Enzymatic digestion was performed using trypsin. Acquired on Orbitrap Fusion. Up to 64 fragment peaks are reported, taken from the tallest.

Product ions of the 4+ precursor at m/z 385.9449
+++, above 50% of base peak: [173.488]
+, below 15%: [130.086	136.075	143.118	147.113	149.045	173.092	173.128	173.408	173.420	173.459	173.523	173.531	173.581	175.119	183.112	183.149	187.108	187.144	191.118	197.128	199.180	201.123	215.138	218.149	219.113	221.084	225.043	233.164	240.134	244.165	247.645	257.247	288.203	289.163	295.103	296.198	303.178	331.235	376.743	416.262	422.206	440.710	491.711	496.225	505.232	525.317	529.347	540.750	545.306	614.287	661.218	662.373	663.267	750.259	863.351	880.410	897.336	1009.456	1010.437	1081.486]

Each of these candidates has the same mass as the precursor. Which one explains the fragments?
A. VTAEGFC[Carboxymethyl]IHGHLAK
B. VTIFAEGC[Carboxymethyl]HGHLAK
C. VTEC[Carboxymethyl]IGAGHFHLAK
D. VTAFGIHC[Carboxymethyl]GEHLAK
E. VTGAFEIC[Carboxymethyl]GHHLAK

B, VTIFAEGC[Carboxymethyl]HGHLAK.

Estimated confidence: secure
What each peak is: 147.11 is y1; 218.15 is y2; 331.24 is y3; 525.32 is y5; 662.37 is y6; 880.41 is y8; 440.71 is y8++; 1009.46 is y9; 505.23 is y9++; 540.75 is y10++; 614.29 is y11++; 201.12 is b2; 130.09 is y1-NH3; 496.23 is y9-H2O++; 183.11 is b2-H2O; 296.20 is b3-H2O; 173.13 is a2